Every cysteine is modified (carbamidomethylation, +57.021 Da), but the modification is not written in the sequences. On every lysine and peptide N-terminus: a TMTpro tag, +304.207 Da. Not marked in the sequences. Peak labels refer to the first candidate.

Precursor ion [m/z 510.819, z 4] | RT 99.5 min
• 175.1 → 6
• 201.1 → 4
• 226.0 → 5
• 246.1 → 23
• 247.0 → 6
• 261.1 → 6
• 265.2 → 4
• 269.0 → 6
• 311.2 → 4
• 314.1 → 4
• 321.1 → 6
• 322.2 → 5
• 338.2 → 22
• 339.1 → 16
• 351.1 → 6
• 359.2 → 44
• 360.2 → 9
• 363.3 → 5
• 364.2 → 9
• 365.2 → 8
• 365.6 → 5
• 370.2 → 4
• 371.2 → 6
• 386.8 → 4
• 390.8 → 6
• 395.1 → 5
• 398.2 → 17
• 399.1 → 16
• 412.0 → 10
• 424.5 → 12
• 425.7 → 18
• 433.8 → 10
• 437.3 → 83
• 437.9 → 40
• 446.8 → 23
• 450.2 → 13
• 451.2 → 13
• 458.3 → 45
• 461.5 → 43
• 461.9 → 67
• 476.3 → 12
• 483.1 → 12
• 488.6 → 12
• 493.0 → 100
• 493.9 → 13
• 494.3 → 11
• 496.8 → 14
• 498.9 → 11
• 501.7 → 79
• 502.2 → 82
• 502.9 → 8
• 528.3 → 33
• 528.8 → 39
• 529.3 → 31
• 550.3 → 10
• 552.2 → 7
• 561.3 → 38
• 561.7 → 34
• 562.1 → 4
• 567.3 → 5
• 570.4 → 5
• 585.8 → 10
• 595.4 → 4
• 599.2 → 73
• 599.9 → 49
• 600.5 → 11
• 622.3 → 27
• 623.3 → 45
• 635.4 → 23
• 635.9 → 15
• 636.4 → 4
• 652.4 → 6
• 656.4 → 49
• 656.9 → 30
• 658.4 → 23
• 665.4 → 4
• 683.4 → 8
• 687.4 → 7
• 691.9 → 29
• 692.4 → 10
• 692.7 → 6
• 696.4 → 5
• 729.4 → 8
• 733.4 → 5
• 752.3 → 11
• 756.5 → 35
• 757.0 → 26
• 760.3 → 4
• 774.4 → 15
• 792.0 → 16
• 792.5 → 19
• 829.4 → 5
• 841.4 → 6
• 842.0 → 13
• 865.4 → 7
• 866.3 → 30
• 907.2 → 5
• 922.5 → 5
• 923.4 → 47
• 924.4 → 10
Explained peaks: 175.1: y1+, 246.1: y2+, 359.2: y3+, 458.3: y4+, 658.4: y6+, 729.4: y7+, 528.3: y10++, 585.8: y11++, 550.3: b7++, 599.9: b8++, 656.4: b9++, 691.9: b10++, 756.5: b11++, 792.5: b12++, 360.2: y3+ iso1
Proposed sequence: VTRPLDLVLAEAVLAR
Reliability: 0.99
Modifications: only the fixed ones; Theoretical neutral mass: 2039.2428 Da; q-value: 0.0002; Protein: 2-C-methyl-D-erythritol 4-phosphate cytidylyltransferase (ispD, A0ABY3WTG7); Location: 223-238

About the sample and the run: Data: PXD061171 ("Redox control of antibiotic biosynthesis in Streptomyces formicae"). The origin of the sample is Streptomyces formicae. Sample conditions: material: whole-cell biomass; medium: SFM agar; time: 5 days growth. Proteins were subjected to digestion with trypsin. Mass spectrometer Orbitrap Eclipse, fragmentation CID. Expect fragment mass errors of up to 0.5 m/z.